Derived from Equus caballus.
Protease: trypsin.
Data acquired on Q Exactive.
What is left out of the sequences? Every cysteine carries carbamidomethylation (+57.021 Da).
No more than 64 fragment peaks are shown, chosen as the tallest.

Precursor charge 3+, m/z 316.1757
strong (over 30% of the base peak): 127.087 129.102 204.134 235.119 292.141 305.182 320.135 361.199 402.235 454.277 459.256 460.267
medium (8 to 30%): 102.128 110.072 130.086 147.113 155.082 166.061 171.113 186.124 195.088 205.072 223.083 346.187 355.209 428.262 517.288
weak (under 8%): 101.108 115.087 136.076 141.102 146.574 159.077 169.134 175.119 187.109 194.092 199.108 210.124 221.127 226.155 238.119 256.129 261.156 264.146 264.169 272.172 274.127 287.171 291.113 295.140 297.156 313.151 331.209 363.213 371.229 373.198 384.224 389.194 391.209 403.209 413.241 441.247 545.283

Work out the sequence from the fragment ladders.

For precursor m/z 316.1757 and charge 3+: neutral mass 945.505 Da.

The y ions, taken from the C-terminus, build up from water plus a proton (19.018):
y1 147.113: +128.095 = K
y2 204.134: +57.021 = G
y3 305.182: +101.048 = T
y4 402.235: +97.053 = P
y5 459.256: +57.021 = G
From the final y ion to the full peptide (MH+): 487.26 = residues left unassigned

b ladder from the N-terminus, baseline proton = 1.007:
b2 235.119: +234.112 = a gap consistent with A + Y, or F + S, or H + P
b3 292.141: +57.022 = G
b4 389.194: +97.053 = P
b 545.283: +156.089 = a gap consistent with R, or G + V

Between the cleavages of b 389.194 and y 459.256, by the precursor mass: 99.07 = V

The steps fix [234.112]GPVGPTGK, where a mass stands for residues that they leave open.

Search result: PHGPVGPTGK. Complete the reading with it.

PH accounts for the 234.112 gap (calc. 234.112).
The whole peptide comes to 945.503 Da, against 945.505 measured.

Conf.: 0.99
Ion assignments: 101.108 K immonium, 110.072 H immonium, 127.087 int GP-CO, 129.102 y1-H2O, 130.086 y1-NH3, 146.574 b3²⁺, 147.113 y1, 155.082 int GP, 159.077 int TG, 171.113 int PT-CO, 186.124 y2-H2O, 187.109 y2-NH3, 195.088 int HG, 199.108 int PT, 204.134 y2, 221.127 y5-H2O²⁺, 235.119 b2, 238.119 int GPT-H2O, 256.129 int GPT, 264.146 a3, 274.127 b3-H2O, 287.171 y3-H2O, 292.141 b3, 305.182 y3, 313.151 int GPTG, 361.199 a4, 384.224 y4-H2O, 389.194 b4, 391.209 int HGPV, 402.235 y4, 441.247 y5-H2O, 459.256 y5, 517.288 a6, 545.283 b6